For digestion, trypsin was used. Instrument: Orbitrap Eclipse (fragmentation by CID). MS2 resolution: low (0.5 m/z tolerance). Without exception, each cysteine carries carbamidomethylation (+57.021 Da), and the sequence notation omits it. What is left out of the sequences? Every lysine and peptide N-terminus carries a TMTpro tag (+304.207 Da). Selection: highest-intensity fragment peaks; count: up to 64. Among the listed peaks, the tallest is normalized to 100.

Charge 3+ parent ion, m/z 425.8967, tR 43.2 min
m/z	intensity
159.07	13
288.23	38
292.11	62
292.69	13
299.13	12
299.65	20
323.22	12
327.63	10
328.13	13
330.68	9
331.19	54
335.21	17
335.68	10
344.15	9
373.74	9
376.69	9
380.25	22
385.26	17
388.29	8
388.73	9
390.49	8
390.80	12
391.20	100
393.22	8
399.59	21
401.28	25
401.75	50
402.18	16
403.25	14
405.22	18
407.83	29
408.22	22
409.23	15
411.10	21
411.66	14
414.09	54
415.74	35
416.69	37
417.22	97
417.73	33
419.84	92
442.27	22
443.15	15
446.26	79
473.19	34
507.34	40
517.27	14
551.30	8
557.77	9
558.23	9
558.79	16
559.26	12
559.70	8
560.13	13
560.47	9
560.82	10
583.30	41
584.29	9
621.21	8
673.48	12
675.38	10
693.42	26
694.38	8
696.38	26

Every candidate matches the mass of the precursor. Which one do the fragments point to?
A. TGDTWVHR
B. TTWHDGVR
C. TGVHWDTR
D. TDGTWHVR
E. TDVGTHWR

TTWHDGVR, option B.

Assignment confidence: 99%
Fragment matches: 159.07 (imm W), 292.11 (y5²⁺), 331.19 (y3), 385.26 (y6²⁺), 415.74 (b4²⁺), 419.84 (prec-H2O³⁺), 446.26 (y4), 473.19 (b5²⁺), 507.34 (b2), 551.30 (b7²⁺), 583.30 (y5), 584.29 (y5 iso1), 675.38 (b3-H2O), 693.42 (b3), 694.38 (b3 iso1)